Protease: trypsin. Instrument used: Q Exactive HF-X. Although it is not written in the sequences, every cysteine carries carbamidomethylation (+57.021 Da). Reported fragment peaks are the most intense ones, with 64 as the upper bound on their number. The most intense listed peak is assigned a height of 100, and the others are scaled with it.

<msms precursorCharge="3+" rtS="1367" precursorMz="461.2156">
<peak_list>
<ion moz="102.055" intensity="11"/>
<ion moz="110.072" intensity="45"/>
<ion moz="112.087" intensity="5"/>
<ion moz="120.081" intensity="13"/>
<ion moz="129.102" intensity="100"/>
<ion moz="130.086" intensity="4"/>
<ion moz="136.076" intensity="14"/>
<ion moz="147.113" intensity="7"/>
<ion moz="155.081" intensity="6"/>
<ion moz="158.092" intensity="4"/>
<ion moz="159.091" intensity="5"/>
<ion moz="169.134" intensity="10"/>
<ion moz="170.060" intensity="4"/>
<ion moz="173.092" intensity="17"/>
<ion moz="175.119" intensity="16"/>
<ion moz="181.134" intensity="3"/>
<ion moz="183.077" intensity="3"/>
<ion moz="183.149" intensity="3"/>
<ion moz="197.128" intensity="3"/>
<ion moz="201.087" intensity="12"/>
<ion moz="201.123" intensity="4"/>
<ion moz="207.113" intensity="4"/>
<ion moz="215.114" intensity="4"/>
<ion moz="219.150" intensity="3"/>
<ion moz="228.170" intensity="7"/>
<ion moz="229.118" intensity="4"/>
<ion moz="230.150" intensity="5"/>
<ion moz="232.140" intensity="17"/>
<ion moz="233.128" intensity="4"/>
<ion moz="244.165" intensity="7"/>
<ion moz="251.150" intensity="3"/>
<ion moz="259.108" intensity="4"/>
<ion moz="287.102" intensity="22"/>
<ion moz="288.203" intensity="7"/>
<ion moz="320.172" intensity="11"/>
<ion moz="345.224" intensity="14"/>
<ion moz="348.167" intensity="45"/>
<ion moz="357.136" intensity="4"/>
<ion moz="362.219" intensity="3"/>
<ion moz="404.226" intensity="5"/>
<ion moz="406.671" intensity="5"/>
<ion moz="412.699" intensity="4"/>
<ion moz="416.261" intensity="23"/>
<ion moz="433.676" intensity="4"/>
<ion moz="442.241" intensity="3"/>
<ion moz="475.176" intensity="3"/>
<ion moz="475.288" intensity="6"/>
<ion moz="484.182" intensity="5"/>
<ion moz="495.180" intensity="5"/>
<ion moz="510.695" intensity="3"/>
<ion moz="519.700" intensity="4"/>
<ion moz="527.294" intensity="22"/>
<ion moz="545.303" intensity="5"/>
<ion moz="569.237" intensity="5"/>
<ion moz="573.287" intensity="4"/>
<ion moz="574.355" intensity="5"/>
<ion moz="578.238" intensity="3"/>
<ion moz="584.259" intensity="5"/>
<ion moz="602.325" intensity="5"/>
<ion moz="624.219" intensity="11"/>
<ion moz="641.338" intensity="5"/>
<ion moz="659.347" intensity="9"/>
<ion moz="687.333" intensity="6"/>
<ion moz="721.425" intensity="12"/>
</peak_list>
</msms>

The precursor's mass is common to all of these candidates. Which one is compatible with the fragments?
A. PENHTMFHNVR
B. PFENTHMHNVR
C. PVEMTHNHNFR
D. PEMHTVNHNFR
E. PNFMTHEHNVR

Result: C, PVEMTHNHNFR.

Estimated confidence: 85%
Peak assignments: [(175.119, "y1"), (573.287, "y4"), (687.333, "y5"), (412.699, "y6^2"), (197.128, "b2"), (348.167, "b6^2"), (158.092, "y1-NH3"), (584.259, "y9-H2O^2"), (169.134, "a2"), (102.055, "immonium E"), (110.072, "immonium H"), (112.087, "immonium R-NH3"), (120.081, "immonium F")]